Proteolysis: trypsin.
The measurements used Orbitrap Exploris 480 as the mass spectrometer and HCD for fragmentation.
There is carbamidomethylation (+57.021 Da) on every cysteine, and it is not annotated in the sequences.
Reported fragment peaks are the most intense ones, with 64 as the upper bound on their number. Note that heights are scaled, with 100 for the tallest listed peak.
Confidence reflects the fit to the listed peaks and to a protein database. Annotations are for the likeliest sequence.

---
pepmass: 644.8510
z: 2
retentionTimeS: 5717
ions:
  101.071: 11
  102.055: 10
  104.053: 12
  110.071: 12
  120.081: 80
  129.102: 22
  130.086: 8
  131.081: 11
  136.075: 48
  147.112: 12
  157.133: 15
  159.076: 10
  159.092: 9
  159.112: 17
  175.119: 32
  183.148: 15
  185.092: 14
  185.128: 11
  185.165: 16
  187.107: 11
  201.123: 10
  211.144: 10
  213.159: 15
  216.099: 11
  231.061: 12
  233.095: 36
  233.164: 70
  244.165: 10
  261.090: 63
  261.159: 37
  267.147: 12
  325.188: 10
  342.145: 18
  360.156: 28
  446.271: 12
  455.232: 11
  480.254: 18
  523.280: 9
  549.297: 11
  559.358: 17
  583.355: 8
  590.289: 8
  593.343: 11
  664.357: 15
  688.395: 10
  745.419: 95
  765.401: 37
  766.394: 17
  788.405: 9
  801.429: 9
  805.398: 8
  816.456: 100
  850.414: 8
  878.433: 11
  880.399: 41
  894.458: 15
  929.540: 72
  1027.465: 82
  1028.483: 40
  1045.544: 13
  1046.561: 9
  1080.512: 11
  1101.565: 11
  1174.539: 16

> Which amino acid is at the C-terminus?
The residue is arginine (R).

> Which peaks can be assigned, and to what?
175.119 → y1
446.271 → y4
559.358 → y5
688.395 → y6
745.419 → y7
816.456 → y8
929.540 → y9
261.090 → b2
360.156 → b3
342.145 → b3-H2O
455.232 → b4-H2O
102.055 → a1
233.095 → a2
104.053 → M immonium

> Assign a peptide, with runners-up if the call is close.
EMVLAGELGTIR [0.99]